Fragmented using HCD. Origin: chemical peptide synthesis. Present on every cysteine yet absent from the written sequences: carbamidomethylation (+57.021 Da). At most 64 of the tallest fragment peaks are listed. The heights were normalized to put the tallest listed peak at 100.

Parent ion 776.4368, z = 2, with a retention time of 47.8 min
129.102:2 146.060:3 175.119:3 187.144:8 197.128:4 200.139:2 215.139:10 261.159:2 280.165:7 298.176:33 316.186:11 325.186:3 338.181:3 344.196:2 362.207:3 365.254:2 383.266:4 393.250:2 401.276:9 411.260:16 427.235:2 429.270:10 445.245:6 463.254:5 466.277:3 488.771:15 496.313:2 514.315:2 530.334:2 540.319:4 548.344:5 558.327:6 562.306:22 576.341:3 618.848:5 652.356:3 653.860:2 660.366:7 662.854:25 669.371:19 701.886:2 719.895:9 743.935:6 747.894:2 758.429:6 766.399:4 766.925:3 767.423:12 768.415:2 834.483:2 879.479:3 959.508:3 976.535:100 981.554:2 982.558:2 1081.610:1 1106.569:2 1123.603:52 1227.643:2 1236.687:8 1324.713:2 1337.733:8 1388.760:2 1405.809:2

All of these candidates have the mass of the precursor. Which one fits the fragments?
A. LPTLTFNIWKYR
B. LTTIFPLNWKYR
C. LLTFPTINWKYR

B. b and y ions matched in the spectrum: 6 for A, 19 for B and 7 for C.

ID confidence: very strong, 99%
Peak labels: 175.12 is y_1; 338.18 is y_2; 466.28 is y_3; 652.36 is y_4; 766.40 is y_5; 879.48 is y_6; 976.54 is y_7; 488.77 is y_7 2+; 1123.60 is y_8; 562.31 is y_8 2+; 1236.69 is y_9; 618.85 is y_9 2+; 1337.73 is y_10; 669.37 is y_10 2+; 719.90 is y_11 2+; 215.14 is b_2; 316.19 is b_3; 429.27 is b_4; 576.34 is b_5; 959.51 is y_7-NH3; 1106.57 is y_8-NH3; 660.37 is y_10-H2O 2+; 197.13 is b_2-H2O; 298.18 is b_3-H2O; 411.26 is b_4-H2O; 558.33 is b_5-H2O; 187.14 is a_2; 401.28 is a_4; 548.34 is a_5; 261.16 is internal IF; 325.19 is internal PLN; 344.20 is internal TIF-H2O; 362.21 is internal TIF; 463.25 is internal TTIF